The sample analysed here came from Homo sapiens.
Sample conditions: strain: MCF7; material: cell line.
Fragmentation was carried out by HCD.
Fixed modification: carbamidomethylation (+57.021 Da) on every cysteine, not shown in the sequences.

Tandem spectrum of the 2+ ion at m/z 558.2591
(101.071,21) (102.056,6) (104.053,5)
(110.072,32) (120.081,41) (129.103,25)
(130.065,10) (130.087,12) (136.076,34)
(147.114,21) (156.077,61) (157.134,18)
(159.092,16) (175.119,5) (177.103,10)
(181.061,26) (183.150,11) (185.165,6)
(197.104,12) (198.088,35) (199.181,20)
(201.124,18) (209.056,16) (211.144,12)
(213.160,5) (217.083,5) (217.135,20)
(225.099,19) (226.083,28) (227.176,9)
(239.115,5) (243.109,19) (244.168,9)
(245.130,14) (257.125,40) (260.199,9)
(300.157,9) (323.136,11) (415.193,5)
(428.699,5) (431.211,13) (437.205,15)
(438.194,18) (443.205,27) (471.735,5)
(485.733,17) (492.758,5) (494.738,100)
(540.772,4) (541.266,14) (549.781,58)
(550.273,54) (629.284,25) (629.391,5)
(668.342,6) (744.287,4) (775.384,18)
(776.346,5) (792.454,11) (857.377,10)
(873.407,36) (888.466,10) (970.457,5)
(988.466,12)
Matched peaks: y1 156.077 | y2 257.125 | y3 443.205 | y4 629.284 | y5 776.346 | y6 873.407 | y6++ 437.205 | b2 243.109 | y2-H2O 239.115 | b2-H2O 225.099 | b2-NH3 226.083 | b3-NH3 323.136 | a1 101.071 | internal PFW 431.211 | Imm-H 110.072 | Imm-F 120.081 | Imm-W 159.092
Peptide call: QNPFWWTH
ID confidence: very strong, 99%
PTMs: none
Monoisotopic mass: 1114.4985 Da
Error: +4.6 ppm
Cleavages seen: 6 of 7
Species: Homo sapiens
Observed mass: 1114.504 Da
Residues the ladder does not order: Q1-N2